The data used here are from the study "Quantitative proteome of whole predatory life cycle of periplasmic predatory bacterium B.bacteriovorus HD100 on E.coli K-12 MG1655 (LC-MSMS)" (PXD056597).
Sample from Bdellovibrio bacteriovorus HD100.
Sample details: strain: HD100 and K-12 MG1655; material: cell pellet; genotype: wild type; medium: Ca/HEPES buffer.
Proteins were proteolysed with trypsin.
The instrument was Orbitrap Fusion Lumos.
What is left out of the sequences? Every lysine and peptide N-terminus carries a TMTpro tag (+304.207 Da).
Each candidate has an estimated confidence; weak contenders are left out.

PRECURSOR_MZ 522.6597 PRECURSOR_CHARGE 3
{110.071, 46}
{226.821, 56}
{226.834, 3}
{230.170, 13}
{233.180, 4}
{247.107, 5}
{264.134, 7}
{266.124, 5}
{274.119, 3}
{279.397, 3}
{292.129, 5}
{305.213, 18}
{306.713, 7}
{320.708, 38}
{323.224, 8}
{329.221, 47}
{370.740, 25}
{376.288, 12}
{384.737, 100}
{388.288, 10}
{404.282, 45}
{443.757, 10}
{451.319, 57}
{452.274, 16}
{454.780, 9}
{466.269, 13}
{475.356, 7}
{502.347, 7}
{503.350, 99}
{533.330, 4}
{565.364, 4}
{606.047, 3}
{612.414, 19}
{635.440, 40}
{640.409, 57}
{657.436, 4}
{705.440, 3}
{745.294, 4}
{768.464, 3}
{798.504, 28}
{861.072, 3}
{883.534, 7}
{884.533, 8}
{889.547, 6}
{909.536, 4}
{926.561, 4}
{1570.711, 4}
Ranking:
1. VVHQYLAK	99%
Modified residues: only the fixed ones
Chemical formula: C61[13C]14H122N14[15N]4O17
Precursor error: -0.9 ppm
Share of listed intensity explained: 69%
Backbone bonds with an ion: 6 of 7
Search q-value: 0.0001
Protein match: Highly similar to B. subtilis Jag protein (jag, Q6MGL4)
Residues: 141-148
Species: Bdellovibrio bacteriovorus
Neutral mass: 1564.957 Da
Fragment annotation: 110.071 imm. H | 264.134 int QY-CO | 266.124 int HQ | 292.129 int QY | 305.213 whole tag | 320.708 b3++ | 376.288 a1 | 384.737 b4++ | 404.282 b1 | 451.319 y1 | 466.269 b5++ | 475.356 a2 | 503.350 b2 | 612.414 a3 | 635.440 y3 | 640.409 b3 | 768.464 b4 | 798.504 y4 | 909.536 y5-NH3 | 926.561 y5